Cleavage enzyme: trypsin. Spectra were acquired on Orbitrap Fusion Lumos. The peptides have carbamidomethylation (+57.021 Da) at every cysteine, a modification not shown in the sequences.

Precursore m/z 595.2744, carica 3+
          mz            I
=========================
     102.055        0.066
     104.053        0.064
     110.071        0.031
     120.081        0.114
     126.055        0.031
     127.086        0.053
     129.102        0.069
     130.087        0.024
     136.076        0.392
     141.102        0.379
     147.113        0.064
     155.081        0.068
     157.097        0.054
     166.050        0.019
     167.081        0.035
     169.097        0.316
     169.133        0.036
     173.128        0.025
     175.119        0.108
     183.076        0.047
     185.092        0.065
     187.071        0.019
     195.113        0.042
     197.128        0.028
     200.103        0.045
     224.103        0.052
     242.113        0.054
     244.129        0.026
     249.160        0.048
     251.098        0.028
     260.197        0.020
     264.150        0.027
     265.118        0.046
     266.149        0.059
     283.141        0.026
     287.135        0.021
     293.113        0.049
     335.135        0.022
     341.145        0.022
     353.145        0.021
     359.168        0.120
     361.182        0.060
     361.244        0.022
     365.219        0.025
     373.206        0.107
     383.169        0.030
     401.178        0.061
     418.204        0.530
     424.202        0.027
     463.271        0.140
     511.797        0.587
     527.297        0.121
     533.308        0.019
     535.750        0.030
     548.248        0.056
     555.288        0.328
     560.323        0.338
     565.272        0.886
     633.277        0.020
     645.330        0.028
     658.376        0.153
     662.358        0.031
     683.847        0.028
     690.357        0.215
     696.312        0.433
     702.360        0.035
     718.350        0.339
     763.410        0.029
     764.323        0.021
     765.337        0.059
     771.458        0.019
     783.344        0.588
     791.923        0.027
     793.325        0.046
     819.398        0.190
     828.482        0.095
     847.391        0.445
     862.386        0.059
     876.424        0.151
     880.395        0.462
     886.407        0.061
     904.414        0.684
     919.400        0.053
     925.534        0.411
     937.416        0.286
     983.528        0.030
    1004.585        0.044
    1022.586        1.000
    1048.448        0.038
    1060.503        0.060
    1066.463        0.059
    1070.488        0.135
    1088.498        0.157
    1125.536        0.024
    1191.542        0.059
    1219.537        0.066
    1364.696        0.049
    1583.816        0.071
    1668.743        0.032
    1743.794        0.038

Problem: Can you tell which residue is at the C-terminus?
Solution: R, that is, arginine.

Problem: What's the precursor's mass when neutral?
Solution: The expression (m/z − 1.00728) × 3 evaluates to 1782.801 Da.

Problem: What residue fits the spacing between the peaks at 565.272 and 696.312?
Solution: That is a gap of 131.040, so it matches methionine (M) (residue mass 131.040).

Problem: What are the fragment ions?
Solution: 175.119 y1 +R, 361.182 y3 +GE, 418.204 y4 +G, 565.272 y5 +F, 283.141 y5^2, 696.312 y6 +M, 783.344 y7 +S, 880.395 y8 +P, 937.416 y9 +G, 1066.463 y10 +E, 359.168 b3 +SDR, 555.288 b5 +PV, 718.350 b6 +Y, 847.391 b7 +E, 424.202 b7^2, 904.414 b8 +G, 1088.498 b10 +PS, 1219.537 b11 +M, 287.135 y2-NH3, 401.178 y4-NH3, 548.248 y5-NH3, 765.337 y7-H2O, 383.169 y7-H2O^2, 862.386 y8-H2O, 919.400 y9-H2O, 1048.448 y10-H2O, 886.407 b8-H2O, 1070.488 b10-H2O, 535.750 b10-H2O^2, 527.297 a5, 690.357 a6, 819.398 a7, 876.424 a8, 1060.503 a10, 1191.542 a11, 127.086 internal-GP-CO, 155.081 internal-GP, 157.097 internal-PS-CO, 167.081 internal-PS-H2O, 169.133 internal-PV-CO, 185.092 internal-PS, 187.071 internal-EG, 197.128 internal-PV, 224.103 internal-GPS-H2O, 242.113 internal-GPS, 265.118 internal-YE-CO, 293.113 internal-YE, 102.055 immonium E, 104.053 immonium M, 120.081 immonium F, 136.076 immonium Y

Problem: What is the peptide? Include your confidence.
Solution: SDRPVYEGPSMFGGER 0.99

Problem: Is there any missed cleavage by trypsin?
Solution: Missed sites: 0.

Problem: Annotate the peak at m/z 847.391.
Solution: m/z 847.391 corresponds to b7, i.e. the first 7 residues (SDRPVYE), charge 1+.

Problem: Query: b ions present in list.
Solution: b3, b5, b6, b7, b8, b10 and b11.

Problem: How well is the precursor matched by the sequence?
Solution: The expected m/z is 595.2738, making the error +1.0 ppm.